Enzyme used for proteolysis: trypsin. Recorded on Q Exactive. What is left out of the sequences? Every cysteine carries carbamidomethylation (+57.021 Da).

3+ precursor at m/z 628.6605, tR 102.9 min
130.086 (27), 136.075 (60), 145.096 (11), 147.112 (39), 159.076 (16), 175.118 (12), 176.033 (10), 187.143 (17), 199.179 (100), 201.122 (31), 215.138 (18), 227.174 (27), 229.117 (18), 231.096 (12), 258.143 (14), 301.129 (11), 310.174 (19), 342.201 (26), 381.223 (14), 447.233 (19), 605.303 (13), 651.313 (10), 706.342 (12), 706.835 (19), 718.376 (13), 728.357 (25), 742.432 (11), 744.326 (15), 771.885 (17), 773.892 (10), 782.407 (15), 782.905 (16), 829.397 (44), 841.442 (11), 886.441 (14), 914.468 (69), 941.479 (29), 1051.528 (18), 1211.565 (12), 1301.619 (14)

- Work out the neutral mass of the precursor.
  It is 1882.960 Da, since (m/z − 1.00728) × 3 gives that value.

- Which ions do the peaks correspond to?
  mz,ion
147.11,y1+ +K
310.17,y2+ +Y
447.23,y3+ +H
914.47,y7+
1051.53,y8+ +H
1301.62,y10+ +SY
651.31,y10++
771.89,y12++ +LQ
829.40,y13++ +D
227.17,b2+ +LL
342.20,b3+ +D
130.09,y1-NH3+
706.34,y11-H2O++
706.84,y11-NH3++
199.18,a2+
201.12,LD-CO internal
229.12,LD internal
301.13,YH internal
605.30,PQLEH internal
136.08,immonium Y

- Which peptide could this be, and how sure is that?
  1. LLDLQSYHPQLEHYK, near certain
Likely co-fragmented peptide: LPPGEYAIVPSTFQPHK (3+, m/z 627.67): y3+ 381.22, b7+ 728.36, b8+ 841.44, y8+ 941.48